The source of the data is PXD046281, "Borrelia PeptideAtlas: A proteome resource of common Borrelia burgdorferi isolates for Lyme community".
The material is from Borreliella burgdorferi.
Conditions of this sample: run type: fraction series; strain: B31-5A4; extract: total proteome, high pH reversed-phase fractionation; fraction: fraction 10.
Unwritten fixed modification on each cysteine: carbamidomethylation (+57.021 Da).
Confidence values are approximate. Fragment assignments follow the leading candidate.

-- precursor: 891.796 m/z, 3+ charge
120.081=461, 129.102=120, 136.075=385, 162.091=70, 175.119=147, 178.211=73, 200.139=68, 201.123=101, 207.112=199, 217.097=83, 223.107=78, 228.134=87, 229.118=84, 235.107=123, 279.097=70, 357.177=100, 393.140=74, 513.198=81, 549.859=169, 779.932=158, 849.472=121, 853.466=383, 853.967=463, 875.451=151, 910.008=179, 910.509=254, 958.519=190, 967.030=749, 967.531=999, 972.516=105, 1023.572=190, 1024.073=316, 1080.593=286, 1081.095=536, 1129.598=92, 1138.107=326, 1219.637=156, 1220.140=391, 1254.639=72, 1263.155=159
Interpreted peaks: none made
Sequence: no peptide assigned
Precursor neutral mass: 2672.366 Da